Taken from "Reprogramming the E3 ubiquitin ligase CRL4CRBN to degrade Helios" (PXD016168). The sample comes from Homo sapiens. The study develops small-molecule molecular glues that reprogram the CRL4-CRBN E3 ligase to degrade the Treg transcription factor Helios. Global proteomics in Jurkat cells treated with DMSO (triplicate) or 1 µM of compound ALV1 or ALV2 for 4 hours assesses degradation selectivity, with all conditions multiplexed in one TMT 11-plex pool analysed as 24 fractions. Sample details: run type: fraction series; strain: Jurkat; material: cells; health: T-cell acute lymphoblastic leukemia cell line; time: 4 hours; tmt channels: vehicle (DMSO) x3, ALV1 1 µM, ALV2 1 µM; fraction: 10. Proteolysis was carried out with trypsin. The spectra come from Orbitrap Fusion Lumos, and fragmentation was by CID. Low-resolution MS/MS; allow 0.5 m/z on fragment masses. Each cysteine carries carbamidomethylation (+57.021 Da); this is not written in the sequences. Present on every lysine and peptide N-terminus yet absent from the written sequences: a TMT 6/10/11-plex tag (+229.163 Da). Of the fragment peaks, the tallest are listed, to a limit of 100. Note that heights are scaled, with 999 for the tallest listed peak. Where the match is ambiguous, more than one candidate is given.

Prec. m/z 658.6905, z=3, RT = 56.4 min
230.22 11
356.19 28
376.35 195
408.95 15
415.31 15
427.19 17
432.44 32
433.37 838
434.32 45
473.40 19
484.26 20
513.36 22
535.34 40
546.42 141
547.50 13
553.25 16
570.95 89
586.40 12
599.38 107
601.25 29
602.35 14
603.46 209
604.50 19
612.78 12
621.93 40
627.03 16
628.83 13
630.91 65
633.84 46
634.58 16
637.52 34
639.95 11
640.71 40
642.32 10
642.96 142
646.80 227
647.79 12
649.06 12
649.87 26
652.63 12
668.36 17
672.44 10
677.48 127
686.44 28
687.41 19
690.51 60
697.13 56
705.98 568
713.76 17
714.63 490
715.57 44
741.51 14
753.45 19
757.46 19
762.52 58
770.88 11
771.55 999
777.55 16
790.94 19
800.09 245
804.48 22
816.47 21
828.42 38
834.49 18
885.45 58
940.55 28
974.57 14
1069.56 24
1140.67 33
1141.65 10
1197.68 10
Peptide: ENQIPEEAGSSGLGK (0.99)
Mods: only the fixed ones
Chemical formula: C78[13C]8H142N20[15N]2O30
Calculated monoisotopic mass: 1973.0471 Da
Bonds covered: 11 of 14
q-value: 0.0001
Protein match: PCNA-associated factor (PCLAF, Q15004)
Organism: Homo sapiens
Identified fragments: 771.55 is b_13^2; 433.37 is y_2; 705.98 is b_12-18^2; 714.63 is b_12^2 or b_4; 800.09 is b_14^2; 603.46 is y_4; 376.35 is y_1; 642.96 is b_10^2; 546.42 is y_3; 677.48 is b_11-18^2; 599.38 is b_9^2; 570.95 is b_8^2; 630.91 is y_11^2; 690.51 is y_5; 762.52 is b_13-18^2; 633.84 is b_10-18^2; 434.32 is y_2 13C; 535.34 is b_7^2; 621.93 is y_11-18^2; 1140.67 is b_8; 601.25 is b_3; 940.55 is b_6; 1069.56 is b_7; 604.50 is y_4 13C; 602.35 is b_3 13C; 547.50 is y_3 13C; 1197.68 is b_9; 1141.65 is b_8 13C